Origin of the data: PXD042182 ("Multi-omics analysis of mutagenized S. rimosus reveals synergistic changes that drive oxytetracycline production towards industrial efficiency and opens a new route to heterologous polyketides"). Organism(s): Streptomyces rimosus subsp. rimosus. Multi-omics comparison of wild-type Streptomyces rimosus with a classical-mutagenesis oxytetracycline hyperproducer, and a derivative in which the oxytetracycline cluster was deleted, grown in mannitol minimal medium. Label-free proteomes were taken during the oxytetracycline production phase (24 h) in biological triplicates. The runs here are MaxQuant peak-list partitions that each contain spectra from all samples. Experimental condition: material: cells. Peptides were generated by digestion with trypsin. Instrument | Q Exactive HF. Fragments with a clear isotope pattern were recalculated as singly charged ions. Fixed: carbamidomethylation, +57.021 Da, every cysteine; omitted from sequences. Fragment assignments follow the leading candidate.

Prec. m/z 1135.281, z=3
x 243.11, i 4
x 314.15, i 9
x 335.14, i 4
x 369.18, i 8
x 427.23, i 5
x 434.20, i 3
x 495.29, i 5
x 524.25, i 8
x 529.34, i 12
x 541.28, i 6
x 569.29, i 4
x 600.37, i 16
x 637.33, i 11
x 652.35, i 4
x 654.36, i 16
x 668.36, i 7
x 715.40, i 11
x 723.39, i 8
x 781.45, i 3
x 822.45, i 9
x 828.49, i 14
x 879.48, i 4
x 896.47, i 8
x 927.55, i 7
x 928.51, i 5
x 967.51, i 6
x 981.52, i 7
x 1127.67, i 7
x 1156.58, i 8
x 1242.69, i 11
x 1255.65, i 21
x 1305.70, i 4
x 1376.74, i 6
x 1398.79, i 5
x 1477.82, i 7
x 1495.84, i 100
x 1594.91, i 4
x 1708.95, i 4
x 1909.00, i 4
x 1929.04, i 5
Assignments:
- 529.34: y5
- 600.37: y6
- 715.40: y7
- 828.49: y8
- 927.55: y9
- 1127.67: y11
- 1242.69: y12
- 1398.79: y14
- 1495.84: y15
- 1594.91: y16
- 1708.95: y17
- 1929.04: y19
- 243.11: b3
- 314.15: b4
- 427.23: b5
- 541.28: b6
- 654.36: b7
- 981.52: b10
- 1305.70: b14
- 1376.74: b15
- 1909.00: b20
- 1477.82: y15-18
- 524.25: b6-17
- 637.33: b7-17
- 335.14: internal-GYN
- 369.18: internal-PGVD
- 434.20: internal-VGYN
- 569.29: internal-PGVDSL
Ranking:
#1 GGQAINLPMVGGPIAVGYNVPGVDSLVLDAPTLAK: very high, 99%
Modifications: none
Formula: C153H251N39O46S
Explained intensity: 77%
Bonds covered: 20 of 34
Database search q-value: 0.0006
Source protein: Phosphate-binding protein (pstS1, A0ABY3Z5U7)
Residues: 127-161